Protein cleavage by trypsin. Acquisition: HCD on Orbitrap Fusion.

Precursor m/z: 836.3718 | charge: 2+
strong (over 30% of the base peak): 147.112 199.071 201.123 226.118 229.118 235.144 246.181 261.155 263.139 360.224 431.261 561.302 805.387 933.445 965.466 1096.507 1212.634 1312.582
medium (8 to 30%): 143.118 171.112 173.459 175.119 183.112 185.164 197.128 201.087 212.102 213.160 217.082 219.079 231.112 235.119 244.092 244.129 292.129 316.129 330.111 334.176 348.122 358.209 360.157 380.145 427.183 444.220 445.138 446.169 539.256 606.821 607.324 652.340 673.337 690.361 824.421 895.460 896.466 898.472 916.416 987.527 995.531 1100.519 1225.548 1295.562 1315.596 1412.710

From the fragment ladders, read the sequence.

From precursor m/z 836.3718 and charge 2+, the neutral mass comes to 1670.729 Da.

y series from the C-terminal end, starting value H2O + H+ (19.018):
y1 147.112: +128.094 = K
y2 261.155: +114.043 = N
y3 360.224: +99.069 = V
y4 431.261: +71.037 = A
y6 690.361: +259.100 = a gap consistent with C(+57.02) + V, or M + Q
y7 805.387: +115.026 = D
y8 933.445: +128.058 = Q
y9 1096.507: +163.062 = Y
y10 1225.548: +129.041 = E
y11 1312.582: +87.034 = S
Difference between MH+ and the last y ion: 359.15 = unidentified residues

The b ions, taken from the N-terminus, build up from a proton (1.007):
b2 229.118: +228.111 = a gap consistent with D + L/I, or E + V, or M + P
b3 360.157: +131.039 = M

What the steps support is [gap 228.111]MSEYQD[gap 259.100]AVNK; they leave the rest open.

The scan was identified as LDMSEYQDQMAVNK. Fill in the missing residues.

228.111: LD, 228.111 by calculation
259.100: QM, 259.099 by calculation
Total: 1670.728 Da calculated, 1670.729 Da from the precursor.

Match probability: 0.99
Assigned peaks: y2 (261.155) | b2 (229.118) | y9 (1096.507) | y4 (431.261) | y3 (360.224) | y1 (147.112) | a2 (201.123) | y11 (1312.582) | y8 (933.445) | y7 (805.387) | internal-SE-18 (199.071) | y10 (1225.548) | internal-MS (219.079) | y2-17 (244.129) | internal-SE (217.082) | y6 (690.361) | internal-MSE-18 (330.111) | internal-AV-28 (143.118) | internal-QD (244.092) | y8-17 (916.416) | internal-YQ (292.129) | b3 (360.157) | y6-17 (673.337) | internal-AV (171.112) | internal-MSE (348.122) | internal-SEY (380.145) | y11-17 (1295.562) | internal-DQMA (446.169)